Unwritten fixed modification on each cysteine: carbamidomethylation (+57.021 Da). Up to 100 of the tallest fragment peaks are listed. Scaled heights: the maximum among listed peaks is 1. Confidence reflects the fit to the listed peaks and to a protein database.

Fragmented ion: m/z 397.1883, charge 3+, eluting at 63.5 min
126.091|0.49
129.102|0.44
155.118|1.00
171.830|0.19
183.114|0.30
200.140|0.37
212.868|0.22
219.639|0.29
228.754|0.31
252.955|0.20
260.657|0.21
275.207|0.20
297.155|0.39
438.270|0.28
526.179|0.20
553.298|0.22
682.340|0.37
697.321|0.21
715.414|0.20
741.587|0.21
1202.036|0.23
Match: S[+79.9663]LNLEDYKK
Conf.: very high
Could also be: -
Modifications: phosphorylation on S1
Error: +0.3 ppm
Matched intensity: 38%
Backbone bonds with an ion: 4 of 8
Protein match: RNA polymerase-associated protein RTF1 homolog (RTF1, Q92541)
Organism: Homo sapiens
Observed mass: 1188.543 Da
Stretches of unproven order: S1-L4
Peak identities: 129.102 -> y1-H2O+; 183.114 -> b2-H3PO4+; 219.639 -> y3++; 275.207 -> y2+; 297.155 -> b3-H3PO4+; 438.270 -> y3+; 553.298 -> y4+; 682.340 -> y5+

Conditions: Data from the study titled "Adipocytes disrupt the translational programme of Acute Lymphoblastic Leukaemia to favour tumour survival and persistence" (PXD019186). Source organism: Homo sapiens. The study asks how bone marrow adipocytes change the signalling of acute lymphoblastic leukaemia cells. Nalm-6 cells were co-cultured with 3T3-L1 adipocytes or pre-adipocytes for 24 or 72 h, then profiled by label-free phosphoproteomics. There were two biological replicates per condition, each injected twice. Sample conditions: strain: Nalm-6; material: leukaemia cells isolated from co-culture; health: acute lymphoblastic leukaemia; medium: RPMI 1640 with 10% FBS; extract: phosphopeptides (TiO2 enrichment). Protease: trypsin. Run on Q Exactive, fragmented with HCD.